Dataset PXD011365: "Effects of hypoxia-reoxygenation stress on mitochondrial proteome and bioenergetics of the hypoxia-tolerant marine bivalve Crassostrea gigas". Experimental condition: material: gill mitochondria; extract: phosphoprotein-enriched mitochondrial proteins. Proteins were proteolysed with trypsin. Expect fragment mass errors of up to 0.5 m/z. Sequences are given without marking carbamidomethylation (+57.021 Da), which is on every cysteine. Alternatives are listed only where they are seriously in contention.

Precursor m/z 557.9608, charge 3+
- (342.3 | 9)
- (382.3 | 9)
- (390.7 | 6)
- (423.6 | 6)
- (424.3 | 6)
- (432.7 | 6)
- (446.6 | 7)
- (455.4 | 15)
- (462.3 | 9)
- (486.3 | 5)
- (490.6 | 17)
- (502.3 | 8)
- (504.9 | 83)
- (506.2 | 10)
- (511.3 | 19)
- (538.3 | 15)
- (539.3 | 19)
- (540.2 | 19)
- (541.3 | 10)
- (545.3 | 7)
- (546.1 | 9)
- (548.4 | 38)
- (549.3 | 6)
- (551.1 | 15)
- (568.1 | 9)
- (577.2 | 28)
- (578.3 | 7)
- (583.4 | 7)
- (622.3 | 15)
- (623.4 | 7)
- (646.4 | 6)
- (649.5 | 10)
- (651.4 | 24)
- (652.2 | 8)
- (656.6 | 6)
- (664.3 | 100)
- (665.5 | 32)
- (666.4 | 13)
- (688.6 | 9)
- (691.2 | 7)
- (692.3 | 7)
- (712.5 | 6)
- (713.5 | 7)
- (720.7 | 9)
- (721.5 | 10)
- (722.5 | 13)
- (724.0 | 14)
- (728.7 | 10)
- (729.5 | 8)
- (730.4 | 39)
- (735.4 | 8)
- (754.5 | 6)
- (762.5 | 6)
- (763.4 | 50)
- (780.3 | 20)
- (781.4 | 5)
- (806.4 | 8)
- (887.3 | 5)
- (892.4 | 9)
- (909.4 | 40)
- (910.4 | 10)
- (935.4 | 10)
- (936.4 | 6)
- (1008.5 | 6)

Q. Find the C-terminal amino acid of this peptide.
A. Lysine, written K.

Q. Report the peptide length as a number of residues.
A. 15 residues.

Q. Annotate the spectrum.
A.
- y4, 462.3
- y5, 577.2
- y6, 664.3
- y7^2, 382.3
- y8, 892.4
- y9^2, 511.3
- y10^2, 568.1
- y13^2, 722.5
- b3, 342.3
- b5, 538.3
- b6, 651.4
- b7^2, 390.7
- b8, 909.4
- b8^2, 455.4
- b9, 1008.5
- b9^2, 504.9
- b10^2, 548.4
- b12^2, 649.5
- y6-18, 646.4
- b10-18^2, 539.3
- y7 or b14^2, 763.4
- y14^2 or b7, 780.3
- y5 iso1, 578.3
- b6 iso1, 652.2
- b8 iso1, 910.4

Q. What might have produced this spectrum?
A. LDIPVLEEVSDSDIK
Estimated confidence: 99%

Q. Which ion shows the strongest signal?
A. Identity of m/z 664.3: y6 - the last 6 residues (SDSDIK), charge 1+.

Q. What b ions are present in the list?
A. b3, b5, b6, b7, b8, b9, b10 and b12.